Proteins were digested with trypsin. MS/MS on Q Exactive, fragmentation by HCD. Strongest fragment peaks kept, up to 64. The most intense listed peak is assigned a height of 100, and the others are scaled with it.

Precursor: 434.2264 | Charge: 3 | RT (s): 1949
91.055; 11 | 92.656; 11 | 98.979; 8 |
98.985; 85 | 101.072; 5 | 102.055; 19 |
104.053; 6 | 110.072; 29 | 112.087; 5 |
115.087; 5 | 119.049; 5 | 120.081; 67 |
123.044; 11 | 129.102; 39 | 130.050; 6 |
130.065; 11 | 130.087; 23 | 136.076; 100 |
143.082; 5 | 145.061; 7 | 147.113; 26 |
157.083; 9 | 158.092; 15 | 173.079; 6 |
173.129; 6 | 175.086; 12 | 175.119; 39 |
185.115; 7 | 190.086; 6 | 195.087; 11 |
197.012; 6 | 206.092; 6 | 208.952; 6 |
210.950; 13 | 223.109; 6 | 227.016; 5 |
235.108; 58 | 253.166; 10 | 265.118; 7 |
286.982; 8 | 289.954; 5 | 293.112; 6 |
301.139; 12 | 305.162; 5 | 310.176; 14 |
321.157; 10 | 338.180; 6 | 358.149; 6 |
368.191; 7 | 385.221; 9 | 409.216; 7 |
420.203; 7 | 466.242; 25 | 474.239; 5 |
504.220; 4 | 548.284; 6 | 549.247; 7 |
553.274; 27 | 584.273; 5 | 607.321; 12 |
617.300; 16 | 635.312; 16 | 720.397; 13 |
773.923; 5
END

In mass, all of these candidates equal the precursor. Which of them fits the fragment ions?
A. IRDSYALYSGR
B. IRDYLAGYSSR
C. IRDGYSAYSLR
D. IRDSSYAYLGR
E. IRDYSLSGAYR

Chosen: E (IRDYSLSGAYR). Matched ions (b and y): 3 for A, 3 for B, 2 for C, 2 for D and 8 for E.

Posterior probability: 0.99
Marked peaks: 112.087 (immonium R-NH3), 136.076 (immonium Y), 158.092 (y_1-NH3), 175.119 (y_1), 253.166 (b_2-NH3), 321.157 (y_2-NH3), 338.180 (y_2), 368.191 (b_3-NH3), 385.221 (b_3), 409.216 (y_3), 466.242 (y_4), 548.284 (b_4), 553.274 (y_5), 607.321 (a_5), 617.300 (b_5-H2O), 635.312 (b_5)